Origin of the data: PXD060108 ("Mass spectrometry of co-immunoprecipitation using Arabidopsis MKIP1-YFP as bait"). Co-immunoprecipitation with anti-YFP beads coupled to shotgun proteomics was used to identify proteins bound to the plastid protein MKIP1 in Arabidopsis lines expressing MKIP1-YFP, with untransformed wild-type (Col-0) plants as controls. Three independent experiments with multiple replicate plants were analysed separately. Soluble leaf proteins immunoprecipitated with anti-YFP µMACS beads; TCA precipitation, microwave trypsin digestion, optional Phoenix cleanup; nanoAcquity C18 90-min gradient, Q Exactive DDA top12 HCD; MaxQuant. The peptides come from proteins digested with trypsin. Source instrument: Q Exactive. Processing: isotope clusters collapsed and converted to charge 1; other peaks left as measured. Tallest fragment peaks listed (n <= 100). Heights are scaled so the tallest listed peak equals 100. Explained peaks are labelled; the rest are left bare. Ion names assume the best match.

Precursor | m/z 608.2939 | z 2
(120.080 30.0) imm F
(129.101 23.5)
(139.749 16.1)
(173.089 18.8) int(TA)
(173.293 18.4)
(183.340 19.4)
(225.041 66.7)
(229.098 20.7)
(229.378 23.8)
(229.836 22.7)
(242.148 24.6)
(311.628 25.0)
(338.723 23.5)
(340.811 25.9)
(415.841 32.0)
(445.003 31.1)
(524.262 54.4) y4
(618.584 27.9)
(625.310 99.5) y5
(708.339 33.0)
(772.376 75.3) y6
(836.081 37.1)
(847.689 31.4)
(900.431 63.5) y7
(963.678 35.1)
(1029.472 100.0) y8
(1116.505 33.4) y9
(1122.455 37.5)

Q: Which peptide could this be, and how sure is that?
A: VSEQFTAMFR, probability 0.99

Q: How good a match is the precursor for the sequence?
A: The error is -1.8 ppm, given a calculated m/z of 608.2950.

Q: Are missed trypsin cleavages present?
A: There are none.

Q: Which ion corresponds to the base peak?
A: The peak at m/z 1029.472 is assigned to y8, which represents the last 8 residues (EQFTAMFR), charge 1+.